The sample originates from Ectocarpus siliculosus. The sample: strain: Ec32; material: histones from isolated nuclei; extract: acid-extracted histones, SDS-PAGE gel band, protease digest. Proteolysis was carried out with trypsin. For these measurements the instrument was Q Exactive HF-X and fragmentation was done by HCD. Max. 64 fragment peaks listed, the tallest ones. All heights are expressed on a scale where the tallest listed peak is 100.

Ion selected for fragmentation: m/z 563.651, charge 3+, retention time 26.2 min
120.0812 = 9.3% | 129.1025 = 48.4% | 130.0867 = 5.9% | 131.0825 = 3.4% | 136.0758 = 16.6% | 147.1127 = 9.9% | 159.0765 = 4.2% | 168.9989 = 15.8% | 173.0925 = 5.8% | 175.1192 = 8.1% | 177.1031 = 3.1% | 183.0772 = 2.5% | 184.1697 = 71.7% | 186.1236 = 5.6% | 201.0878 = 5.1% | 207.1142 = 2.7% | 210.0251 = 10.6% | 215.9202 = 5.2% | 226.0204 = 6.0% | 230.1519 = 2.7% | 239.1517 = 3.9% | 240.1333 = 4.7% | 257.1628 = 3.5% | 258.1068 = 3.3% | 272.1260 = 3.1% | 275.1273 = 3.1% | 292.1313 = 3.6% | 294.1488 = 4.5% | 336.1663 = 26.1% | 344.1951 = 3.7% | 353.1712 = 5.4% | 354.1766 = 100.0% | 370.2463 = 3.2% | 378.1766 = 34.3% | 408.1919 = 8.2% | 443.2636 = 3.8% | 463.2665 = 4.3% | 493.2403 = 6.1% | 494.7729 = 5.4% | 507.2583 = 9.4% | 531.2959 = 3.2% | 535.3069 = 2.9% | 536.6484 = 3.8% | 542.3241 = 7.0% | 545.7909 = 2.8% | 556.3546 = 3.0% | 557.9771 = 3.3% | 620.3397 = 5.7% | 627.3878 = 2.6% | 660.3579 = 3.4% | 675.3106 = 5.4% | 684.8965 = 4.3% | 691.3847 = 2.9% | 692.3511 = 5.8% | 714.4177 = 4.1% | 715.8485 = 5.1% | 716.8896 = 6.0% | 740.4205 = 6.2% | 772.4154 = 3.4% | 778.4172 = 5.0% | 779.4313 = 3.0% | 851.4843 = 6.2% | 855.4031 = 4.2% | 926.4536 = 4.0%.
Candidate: KQLGKVEQSAIVNM[+15.9949]K (confidence 90%)
Mods: oxidation on M14
Calculated mass: 1687.9291 Da
Stretches of unproven order: K1-Q2, G4-Q8
Fragment annotation: [(129.10, "y1-H2O"), (130.09, "y1-NH3"), (147.11, "y1"), (230.15, "y2-CH4SO"), (239.15, "b2-H2O"), (240.13, "b2-NH3"), (257.16, "b2"), (294.15, "y2"), (344.20, "y3-CH4SO"), (370.25, "b3"), (408.19, "y3"), (443.26, "y4-CH4SO"), (507.26, "y4"), (535.31, "b10^2"), (557.98, "prec-NH3^3"), (620.34, "y5"), (627.39, "y6-CH4SO"), (660.36, "y12^2"), (684.90, "y13-CH4SO^2"), (691.38, "y6"), (714.42, "y7-CH4SO"), (716.89, "y13^2"), (772.42, "y14-NH3^2"), (778.42, "y7")]